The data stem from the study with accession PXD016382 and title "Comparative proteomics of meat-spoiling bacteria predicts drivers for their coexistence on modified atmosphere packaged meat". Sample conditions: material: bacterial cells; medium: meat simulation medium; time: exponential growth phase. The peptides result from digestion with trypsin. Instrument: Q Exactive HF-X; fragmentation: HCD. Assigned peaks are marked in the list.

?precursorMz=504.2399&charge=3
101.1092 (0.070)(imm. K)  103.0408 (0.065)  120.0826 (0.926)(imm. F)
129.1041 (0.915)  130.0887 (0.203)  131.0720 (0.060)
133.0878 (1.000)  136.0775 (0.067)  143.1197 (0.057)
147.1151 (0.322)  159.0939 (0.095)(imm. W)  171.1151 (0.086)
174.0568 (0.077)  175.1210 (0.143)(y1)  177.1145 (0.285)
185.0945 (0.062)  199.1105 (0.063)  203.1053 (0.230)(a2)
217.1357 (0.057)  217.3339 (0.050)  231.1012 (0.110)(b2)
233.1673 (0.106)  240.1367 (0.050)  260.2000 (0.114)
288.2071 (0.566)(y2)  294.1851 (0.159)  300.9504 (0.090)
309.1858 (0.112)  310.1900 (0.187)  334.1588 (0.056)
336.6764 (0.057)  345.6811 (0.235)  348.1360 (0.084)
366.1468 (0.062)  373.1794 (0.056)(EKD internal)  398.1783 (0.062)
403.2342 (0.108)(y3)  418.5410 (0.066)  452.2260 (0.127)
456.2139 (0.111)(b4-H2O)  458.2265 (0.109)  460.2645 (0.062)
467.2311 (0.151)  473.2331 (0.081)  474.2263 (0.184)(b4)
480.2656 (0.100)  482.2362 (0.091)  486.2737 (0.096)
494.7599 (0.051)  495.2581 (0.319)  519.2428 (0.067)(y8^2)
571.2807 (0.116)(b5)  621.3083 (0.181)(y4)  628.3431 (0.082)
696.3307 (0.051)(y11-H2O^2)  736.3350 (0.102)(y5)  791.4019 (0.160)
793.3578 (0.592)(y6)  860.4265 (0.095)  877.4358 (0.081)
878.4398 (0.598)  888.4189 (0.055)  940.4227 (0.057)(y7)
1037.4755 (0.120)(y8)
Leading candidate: TEKDPFGDW(diox)DIR, highly likely
Formula: C66H95N17O24
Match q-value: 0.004
Source protein: Cell division protein FtsZ (ftsZ, A0AAW9K2R4)
Location: 359-370
Stretches of unproven order: T1-E2, K3-D4